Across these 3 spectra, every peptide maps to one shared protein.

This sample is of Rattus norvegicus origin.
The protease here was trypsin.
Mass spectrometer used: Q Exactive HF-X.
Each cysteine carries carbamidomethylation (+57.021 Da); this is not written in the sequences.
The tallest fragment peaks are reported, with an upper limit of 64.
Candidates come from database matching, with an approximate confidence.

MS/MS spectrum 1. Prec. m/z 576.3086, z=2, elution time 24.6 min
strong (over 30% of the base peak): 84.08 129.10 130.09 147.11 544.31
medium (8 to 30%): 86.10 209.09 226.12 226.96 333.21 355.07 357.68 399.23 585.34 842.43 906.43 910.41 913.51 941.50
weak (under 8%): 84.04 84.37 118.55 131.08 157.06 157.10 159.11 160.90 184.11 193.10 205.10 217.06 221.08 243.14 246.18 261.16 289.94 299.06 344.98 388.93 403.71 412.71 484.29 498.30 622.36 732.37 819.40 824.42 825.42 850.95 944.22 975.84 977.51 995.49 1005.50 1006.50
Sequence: RIEVSM[Oxidation]SSVK - 99%
Fragment annotation: {"imm E-H2O": 84.04, "imm K-NH3": 84.08, "imm L/I": 86.10, "y_1-H2O": 129.10, "y_1-NH3": 130.09, "y_1": 147.11, "y_2": 246.18, "y_3": 333.21, "b_6-H2O++": 357.68, "b_3": 399.23, "b_4": 498.30, "precursor-CH4SO++": 544.31, "b_5": 585.34, "b_6": 732.37, "b_7": 819.40, "b_8-CH4SO": 842.43, "b_8": 906.43, "b_9-CH4SO": 941.50, "y_9-H2O": 977.51, "b_9": 1005.50, "b_9 isotope": 1006.50}

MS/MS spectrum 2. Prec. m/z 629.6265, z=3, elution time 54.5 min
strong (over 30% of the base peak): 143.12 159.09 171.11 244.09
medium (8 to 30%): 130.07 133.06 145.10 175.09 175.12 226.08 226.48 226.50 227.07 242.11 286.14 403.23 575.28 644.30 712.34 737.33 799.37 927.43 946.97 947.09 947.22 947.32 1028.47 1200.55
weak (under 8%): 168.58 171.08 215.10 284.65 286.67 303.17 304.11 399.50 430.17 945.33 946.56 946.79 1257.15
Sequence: AVDQWSTATGASHGDVER - 99%
Fragment annotation: {"a_2": 143.12, "imm W": 159.09, "b_2": 171.11, "y_1": 175.12, "VD internal": 215.10, "DQ internal": 244.09, "b_3": 286.14, "y_3": 403.23, "DQW internal": 430.17, "y_5": 575.28, "y_13++": 644.30, "y_6": 712.34, "y_14++": 737.33, "y_7": 799.37, "y_9": 927.43, "y_10": 1028.47, "y_12": 1200.55}

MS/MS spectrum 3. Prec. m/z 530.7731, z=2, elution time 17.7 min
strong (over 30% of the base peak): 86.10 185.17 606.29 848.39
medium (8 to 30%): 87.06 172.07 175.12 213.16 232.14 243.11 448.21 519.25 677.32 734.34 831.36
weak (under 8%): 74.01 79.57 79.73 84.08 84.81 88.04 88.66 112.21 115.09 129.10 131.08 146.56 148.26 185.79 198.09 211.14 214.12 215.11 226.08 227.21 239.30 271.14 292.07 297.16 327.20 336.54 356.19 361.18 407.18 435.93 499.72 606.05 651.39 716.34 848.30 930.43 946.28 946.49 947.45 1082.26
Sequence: LVNGASASEGR - 99%
Fragment annotation: {"imm L/I": 86.10, "imm N": 87.06, "NG internal": 172.07, "y_1": 175.12, "a_2": 185.17, "b_2": 213.16, "VN internal": 214.12, "y_2-NH3": 215.11, "y_2": 232.14, "NGA internal": 243.11, "VNG internal": 271.14, "b_3": 327.20, "y_3": 361.18, "y_4": 448.21, "y_5": 519.25, "y_6": 606.29, "y_7": 677.32, "y_8-H2O": 716.34, "y_8": 734.34, "y_9-NH3": 831.36, "y_9": 848.39, "y_10-NH3": 930.43, "y_10": 947.45}

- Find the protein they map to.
  Galectin-3-binding protein (Lgals3bp, O70513).

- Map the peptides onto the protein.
  LVNGASASEGR (26-36), RIEVSMSSVK (216-225), AVDQWSTATGASHGDVER (324-341).

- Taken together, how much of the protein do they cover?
  Residues covered: 39; residues in the protein: 574; coverage: 7%.